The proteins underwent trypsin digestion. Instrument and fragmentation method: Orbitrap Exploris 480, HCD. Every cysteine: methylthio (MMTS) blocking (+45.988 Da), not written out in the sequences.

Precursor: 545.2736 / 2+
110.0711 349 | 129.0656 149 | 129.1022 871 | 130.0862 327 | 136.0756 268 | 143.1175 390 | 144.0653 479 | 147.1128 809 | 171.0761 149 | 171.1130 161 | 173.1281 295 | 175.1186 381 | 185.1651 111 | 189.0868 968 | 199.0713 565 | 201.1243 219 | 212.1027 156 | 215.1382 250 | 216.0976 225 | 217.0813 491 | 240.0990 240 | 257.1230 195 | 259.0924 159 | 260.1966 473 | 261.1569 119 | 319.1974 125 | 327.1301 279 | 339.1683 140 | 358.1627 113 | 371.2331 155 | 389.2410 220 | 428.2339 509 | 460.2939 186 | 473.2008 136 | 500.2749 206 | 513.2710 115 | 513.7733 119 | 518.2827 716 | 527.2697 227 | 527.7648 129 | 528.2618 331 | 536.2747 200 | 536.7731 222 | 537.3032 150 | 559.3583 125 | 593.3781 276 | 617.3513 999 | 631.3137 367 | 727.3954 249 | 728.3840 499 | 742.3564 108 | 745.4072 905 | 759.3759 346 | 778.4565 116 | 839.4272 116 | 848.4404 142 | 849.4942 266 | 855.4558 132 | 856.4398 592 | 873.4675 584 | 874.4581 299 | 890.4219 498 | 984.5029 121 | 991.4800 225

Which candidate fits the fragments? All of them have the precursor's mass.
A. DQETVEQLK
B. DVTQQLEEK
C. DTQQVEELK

C
Per candidate, the matched b and y ions number 2 for A, 2 for B and 9 for C.

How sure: 0.99
Peaks accounted for:
* 129.1022 = y1-H2O
* 130.0862 = y1-NH3
* 147.1128 = y1
* 189.0868 = a2
* 199.0713 = b2-H2O
* 217.0813 = b2
* 257.1230 = int(QQ)
* 259.0924 = int(EE)
* 260.1966 = y2
* 327.1301 = b3-H2O
* 358.1627 = int(VEE)
* 371.2331 = y3-H2O
* 389.2410 = y3
* 428.2339 = y7-H2O²⁺
* 473.2008 = b4
* 500.2749 = y4-H2O
* 518.2827 = y4
* 536.2747 = precursor-H2O²⁺
* 536.7731 = precursor-H2O²⁺ 13C
* 617.3513 = y5
* 727.3954 = y6-H2O
* 728.3840 = y6-NH3
* 745.4072 = y6
* 855.4558 = y7-H2O
* 856.4398 = y7-NH3
* 873.4675 = y7